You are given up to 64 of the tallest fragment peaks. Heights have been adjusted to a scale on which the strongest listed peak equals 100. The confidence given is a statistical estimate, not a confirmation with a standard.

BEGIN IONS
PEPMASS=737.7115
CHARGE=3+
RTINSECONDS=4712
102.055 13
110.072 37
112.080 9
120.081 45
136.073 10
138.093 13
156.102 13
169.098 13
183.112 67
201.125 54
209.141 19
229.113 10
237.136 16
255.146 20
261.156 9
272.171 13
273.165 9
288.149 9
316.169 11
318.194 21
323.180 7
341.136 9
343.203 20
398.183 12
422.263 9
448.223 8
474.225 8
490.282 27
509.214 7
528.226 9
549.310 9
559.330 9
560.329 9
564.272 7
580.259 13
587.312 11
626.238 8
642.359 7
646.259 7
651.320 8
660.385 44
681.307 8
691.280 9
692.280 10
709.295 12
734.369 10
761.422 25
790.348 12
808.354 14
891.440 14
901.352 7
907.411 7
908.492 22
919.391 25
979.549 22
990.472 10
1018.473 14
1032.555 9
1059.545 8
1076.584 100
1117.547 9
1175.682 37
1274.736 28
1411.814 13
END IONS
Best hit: EVEDNGGVHVVPAFTGLFAPR (confidence 0.90)
Molecular formula: C100H151N27O30 | Precursor mass error: +0.3 ppm | Source protein: Glycerol kinase (glpK, Q8NLP9) | Protein positions: 347-367 | Taxon: Corynebacterium glutamicum
Assigned peaks:
mz,ion
272.171,y2
343.203,y3
490.282,y4
660.385,y6
761.422,y7
908.492,y8
979.549,y9
1076.584,y10
1274.736,y12
255.146,y2-NH3
1059.545,y10-NH3
1032.555,y20-H2O^2
626.238,b6-H2O
919.391,b9-H2O
1018.473,b10-H2O
1117.547,b11-H2O
102.055,a1
201.125,a2
169.098,int PA
209.141,int VH-CO
237.136,int VH
110.072,imm(H)
120.081,imm(F)

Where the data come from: The sample under study is from Corynebacterium glutamicum ATCC 13032. Sample conditions: strain: ATCC 13032; genotype: wild type; material: cells; medium: glucose minimal medium; time: late exponential phase; treatment: regular iron; dose: 36 µM iron. Digestion enzyme: trypsin. The measurements were made on TripleTOF 6600.